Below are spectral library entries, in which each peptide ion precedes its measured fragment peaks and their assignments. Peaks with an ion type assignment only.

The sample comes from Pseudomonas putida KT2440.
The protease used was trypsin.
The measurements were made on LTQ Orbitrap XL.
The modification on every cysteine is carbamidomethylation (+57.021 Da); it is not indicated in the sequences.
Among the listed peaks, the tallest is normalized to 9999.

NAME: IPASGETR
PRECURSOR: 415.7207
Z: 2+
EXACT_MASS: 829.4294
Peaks
mz:70.066, abundance:5186, assignment:P immonium
mz:86.097, abundance:5039, assignment:L/I immonium
mz:131.081, abundance:202, assignment:AS-CO internal
mz:141.102, abundance:1633, assignment:PA-CO internal
mz:159.076, abundance:975, assignment:AS internal
mz:169.097, abundance:1956, assignment:PA internal
mz:175.118, abundance:1234, assignment:y1
mz:183.149, abundance:529, assignment:a2
mz:187.072, abundance:810, assignment:GE internal
mz:211.145, abundance:209, assignment:b2
mz:276.166, abundance:1032, assignment:y2
mz:359.179, abundance:9999, assignment:y7++
mz:549.263, abundance:2944, assignment:y5
mz:620.297, abundance:3752, assignment:y6
mz:717.351, abundance:1719, assignment:y7
ID confidence: 99%